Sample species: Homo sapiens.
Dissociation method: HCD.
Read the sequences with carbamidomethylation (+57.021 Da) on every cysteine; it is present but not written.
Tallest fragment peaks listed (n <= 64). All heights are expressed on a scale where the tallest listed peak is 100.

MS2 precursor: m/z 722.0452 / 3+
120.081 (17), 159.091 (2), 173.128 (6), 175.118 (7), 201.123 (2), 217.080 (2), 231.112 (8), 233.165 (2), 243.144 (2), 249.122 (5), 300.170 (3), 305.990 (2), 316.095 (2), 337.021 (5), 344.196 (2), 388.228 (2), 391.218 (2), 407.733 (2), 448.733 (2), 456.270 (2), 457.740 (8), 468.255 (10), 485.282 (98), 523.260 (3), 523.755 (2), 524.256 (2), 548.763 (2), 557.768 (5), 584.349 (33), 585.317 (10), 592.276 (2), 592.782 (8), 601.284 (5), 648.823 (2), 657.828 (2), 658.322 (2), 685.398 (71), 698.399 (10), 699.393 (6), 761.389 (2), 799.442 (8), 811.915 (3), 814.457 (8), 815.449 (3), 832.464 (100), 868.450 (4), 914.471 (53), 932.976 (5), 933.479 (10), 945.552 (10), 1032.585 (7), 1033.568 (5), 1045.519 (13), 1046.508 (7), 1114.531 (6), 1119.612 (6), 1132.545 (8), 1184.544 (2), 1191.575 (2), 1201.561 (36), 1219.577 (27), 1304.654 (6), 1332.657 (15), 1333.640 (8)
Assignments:
y1+	175.12
y3+	388.23
y4+	485.28
y4++	243.14
y5+	584.35
y6+	685.40
y7+	832.46
y8+	945.55
y9+	1032.59
y10+	1119.61
b3+	456.27
b4+	585.32
b5+	698.40
b6+	799.44
b7+	914.47
b7++	457.74
b8+	1045.52
b8++	523.26
b9+	1132.55
b10+	1219.58
b11+	1332.66
y4-NH3+	468.26
y7-H2O+	814.46
y7-NH3+	815.45
y7-H2O++	407.73
b6-H2O++	391.22
b7-H2O++	448.73
b9-H2O+	1114.53
b9-H2O++	557.77
b10-H2O+	1201.56
b10-H2O++	601.28
b11-H2O++	657.83
b11-NH3++	658.32
a10+	1191.58
int. SI-CO	173.13
int. SI	201.12
int. TD	217.08
int. FT-H2O	231.11
int. FT	249.12
int. LW	300.17
F immonium	120.08
W immonium	159.09
Likeliest peptide: RLWELTDMSSIFTVPNVR, almost certain, 99%
Modified residues: none
Chemical formula: C97H154N26O28S
Precursor error: -0.4 ppm
Share of listed intensity explained: 88%
Protein: Cyclin-dependent kinase 14 (CDK14, O94921)
Protein positions: 425-442
Residues whose order the peaks leave open: R1-W3, N16-V17